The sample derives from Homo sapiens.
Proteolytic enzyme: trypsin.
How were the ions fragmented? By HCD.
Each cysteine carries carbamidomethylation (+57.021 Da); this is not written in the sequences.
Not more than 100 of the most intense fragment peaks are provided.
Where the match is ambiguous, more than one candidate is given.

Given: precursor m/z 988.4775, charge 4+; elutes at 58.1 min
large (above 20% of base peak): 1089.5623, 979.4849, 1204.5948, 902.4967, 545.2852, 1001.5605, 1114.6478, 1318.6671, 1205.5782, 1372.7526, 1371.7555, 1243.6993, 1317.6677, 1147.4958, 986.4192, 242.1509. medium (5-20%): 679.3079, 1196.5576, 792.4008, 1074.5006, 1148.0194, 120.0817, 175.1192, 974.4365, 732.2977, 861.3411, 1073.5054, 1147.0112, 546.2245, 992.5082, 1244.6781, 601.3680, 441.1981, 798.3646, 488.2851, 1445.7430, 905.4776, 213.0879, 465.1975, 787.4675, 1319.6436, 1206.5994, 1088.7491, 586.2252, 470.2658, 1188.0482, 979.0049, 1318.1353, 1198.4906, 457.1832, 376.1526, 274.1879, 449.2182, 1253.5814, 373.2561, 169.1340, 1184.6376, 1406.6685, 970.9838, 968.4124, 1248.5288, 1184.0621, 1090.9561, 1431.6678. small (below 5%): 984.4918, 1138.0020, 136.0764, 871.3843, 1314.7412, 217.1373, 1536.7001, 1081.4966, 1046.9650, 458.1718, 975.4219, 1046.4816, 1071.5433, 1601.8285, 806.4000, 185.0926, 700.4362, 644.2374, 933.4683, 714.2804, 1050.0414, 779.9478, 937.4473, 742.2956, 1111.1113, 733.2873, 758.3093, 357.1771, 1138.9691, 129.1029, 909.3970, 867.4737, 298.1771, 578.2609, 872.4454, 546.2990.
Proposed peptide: LMGDEPDLDPDINKDFFESNVLQLDPSLLTENGMK selected as M+1, 75% or LMGDEPDLDPDIN(+0.98)KDFFESNVLQLDPSLLTENGMK, 10% or LMGDEPDLDPDINKDFFESN(+0.98)VLQLDPSLLTENGMK, 5%
Neutral mass: 3949.881 Da (M+1 peak)
Peak identities for the first candidate: F immonium 120.0817, y1-H2O 129.1029, a2 217.1373, int. PSL 298.1771, int. QLD 357.1771, int. PDLD 441.1981, y4 449.2182, y10++ 545.2852, b5 546.2245, y5 578.2609, y6 679.3079, b7 758.3093, y7 792.4008, b8 871.3843, y8 905.4776, b9-H2O 968.4124, b9 986.4192, y9 992.5082, b18++ 1046.4816, y10-H2O 1071.5433, y10 1089.5623, b20-H2O++ 1138.0020, b20++ 1147.0112, b21++ 1196.5576, b11 1198.4906, y11 1204.5948, y12 1317.6677, y12 iso1 1318.6671, y13 1445.7430, b14-NH3 1536.7001